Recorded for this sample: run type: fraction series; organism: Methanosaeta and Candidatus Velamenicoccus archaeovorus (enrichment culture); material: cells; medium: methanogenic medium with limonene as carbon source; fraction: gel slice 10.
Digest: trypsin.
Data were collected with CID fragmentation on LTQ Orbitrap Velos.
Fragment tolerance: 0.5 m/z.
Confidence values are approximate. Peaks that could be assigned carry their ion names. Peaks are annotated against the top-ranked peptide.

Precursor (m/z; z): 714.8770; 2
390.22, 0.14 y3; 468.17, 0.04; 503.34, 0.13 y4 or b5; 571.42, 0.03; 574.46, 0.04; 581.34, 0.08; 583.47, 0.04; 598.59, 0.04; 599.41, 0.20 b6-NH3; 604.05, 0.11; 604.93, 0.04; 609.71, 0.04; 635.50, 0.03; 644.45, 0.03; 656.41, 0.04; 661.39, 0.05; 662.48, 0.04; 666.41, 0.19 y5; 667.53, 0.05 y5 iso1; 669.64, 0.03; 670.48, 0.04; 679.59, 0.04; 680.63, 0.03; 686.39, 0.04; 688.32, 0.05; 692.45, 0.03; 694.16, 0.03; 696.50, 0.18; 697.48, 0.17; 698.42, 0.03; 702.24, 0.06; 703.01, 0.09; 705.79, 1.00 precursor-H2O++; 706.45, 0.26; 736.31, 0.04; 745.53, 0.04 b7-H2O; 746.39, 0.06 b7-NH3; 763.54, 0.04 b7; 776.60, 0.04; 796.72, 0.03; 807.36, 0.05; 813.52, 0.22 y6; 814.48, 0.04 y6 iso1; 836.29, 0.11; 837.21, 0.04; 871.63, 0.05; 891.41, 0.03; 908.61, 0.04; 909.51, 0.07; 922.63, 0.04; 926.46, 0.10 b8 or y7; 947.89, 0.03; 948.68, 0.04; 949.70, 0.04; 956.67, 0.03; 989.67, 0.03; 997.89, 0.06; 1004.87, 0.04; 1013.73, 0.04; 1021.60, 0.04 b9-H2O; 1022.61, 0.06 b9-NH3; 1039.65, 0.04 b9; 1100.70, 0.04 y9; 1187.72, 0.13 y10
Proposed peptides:
#1 QLSSSLFYLSQR, 99%
Modified residues: none
Backbone bonds with an ion: 5 of 11
Order not fixed by the main ion series: Q1-L2, S4-L6, Y8-L9, S10-R12